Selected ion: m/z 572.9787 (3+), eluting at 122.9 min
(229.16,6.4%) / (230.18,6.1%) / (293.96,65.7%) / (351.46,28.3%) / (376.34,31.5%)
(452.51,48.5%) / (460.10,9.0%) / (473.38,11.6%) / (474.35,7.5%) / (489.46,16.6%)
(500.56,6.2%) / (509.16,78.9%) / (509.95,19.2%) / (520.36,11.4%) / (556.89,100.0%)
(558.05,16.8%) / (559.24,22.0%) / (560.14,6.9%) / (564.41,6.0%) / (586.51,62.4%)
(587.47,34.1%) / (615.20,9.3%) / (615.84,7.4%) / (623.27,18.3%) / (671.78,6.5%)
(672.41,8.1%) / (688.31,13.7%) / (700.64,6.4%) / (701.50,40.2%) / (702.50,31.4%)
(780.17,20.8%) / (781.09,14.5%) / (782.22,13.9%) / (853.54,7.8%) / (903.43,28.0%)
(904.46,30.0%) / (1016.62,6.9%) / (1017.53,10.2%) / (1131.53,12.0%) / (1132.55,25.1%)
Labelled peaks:
ion	m/z
y3(2+)	293.96
y4(2+)	351.46
y1	376.34
b5(2+)	452.51
y2	489.46
b6(2+)	509.16
y7-H2O(2+)	520.36
y3	586.51
b8(2+)	615.20
y4	701.50
b5	903.43
b6	1016.62
b7	1131.53
Proposed sequence: [TMT6plex]-EDWNEIDPIK[TMT6plex]
Conf.: firm
Molecular formula: C72[13C]8H123N15[15N]2O24 | Calculated mass: 1715.9136 Da | Intensity explained: 49% | Taxon: Homo sapiens | Neutral mass: 1715.914 Da

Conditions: The sample was prepared from Homo sapiens. The sample: run type: fraction series; strain: Jurkat; material: cells; health: T-cell acute lymphoblastic leukemia cell line; time: 4 hours; tmt channels: vehicle (DMSO) x3, ALV1 1 µM, ALV2 1 µM; fraction: 10. The proteins were cleaved with trypsin. Instrument: Orbitrap Fusion Lumos (fragmentation by CID). Fragments were measured at unit resolution, so match them within 0.5 m/z.